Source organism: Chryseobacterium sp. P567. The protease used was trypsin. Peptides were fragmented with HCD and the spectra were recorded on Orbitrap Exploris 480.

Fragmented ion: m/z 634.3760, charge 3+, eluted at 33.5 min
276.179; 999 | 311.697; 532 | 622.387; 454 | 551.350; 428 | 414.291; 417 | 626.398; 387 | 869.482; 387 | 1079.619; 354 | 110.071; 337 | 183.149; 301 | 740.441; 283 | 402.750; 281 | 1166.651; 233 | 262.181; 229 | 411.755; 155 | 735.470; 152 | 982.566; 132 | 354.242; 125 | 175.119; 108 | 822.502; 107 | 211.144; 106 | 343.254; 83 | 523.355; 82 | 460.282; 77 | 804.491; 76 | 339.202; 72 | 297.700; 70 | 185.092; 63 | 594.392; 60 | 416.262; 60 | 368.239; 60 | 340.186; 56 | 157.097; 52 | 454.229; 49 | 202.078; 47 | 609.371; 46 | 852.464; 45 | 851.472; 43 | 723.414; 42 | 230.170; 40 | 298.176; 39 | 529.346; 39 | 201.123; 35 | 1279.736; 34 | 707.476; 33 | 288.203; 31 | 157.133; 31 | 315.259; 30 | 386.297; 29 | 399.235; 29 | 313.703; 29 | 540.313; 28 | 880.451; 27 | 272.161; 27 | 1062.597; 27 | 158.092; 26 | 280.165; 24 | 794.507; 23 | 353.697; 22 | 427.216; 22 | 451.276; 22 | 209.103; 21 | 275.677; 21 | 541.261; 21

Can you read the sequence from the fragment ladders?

The 3+ precursor ion, m/z 634.3760, has neutral mass 1900.106 Da.

In the y series, reading runs from the C-terminus and begins at water plus a proton (19.018):
y1 175.119: +156.101 = R
y2 288.203: +113.084 = L/I
y3 416.262: +128.059 = Q
y4 529.346: +113.084 = L/I
y5 626.398: +97.052 = P
y6 740.441: +114.043 = N
y7 869.482: +129.041 = E
y8 982.566: +113.084 = L/I
y9 1079.619: +97.053 = P
y10 1166.651: +87.032 = S
y11 1279.736: +113.085 = L/I
From the final y ion to the full peptide (MH+): 621.38 = an unread stretch

b series, read from the N-terminus, starting from a proton (1.007):
b1 343.254: +342.247 = L/I with the terminal +229.16
b2 414.291: +71.037 = A
b3 551.350: +137.059 = H
b4 622.387: +71.037 = A
b5 735.470: +113.083 = L/I
b6 822.502: +87.032 = S

Match = [TMT6plex]-LAHAISPIENPIQIR, mass (calc.) = 1900.110 Da. Telling L from I takes more than these masses.

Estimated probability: 99%
Peaks accounted for:
276.179  b_3^2+
311.697  b_4^2+
622.387  b_4
551.350  b_3
414.291  b_2
626.398  y_5
869.482  y_7
1079.619  y_9
110.071  imm H
183.149  internal PI-CO
740.441  y_6
402.750  b_6-H2O^2+
1166.651  y_10
411.755  b_6^2+
735.470  b_5
982.566  y_8
175.119  y_1
822.502  b_6
211.144  internal PI
343.254  b_1
523.355  a_3
460.282  b_7^2+
804.491  b_6-H2O
339.202  internal PIQ
185.092  internal SP
594.392  a_4
416.262  y_3
368.239  b_5^2+
340.186  internal PIE
157.097  internal SP-CO
454.229  internal PIEN
609.371  y_5-NH3
852.464  y_7-NH3
851.472  y_7-H2O
723.414  y_6-NH3
230.170  tag ion
298.176  internal ISP
529.346  y_4
201.123  internal IS
1279.736  y_11
707.476  a_5
288.203  y_2
315.259  a_1
386.297  a_2
399.235  y_3-NH3
313.703  y_5^2+
540.313  y_9^2+
272.161  internal AIS
1062.597  y_9-NH3
158.092  y_1-NH3
280.165  internal ISP-H2O
794.507  a_6
427.216  internal SPIE
451.276  b_7-H2O^2+
209.103  internal AH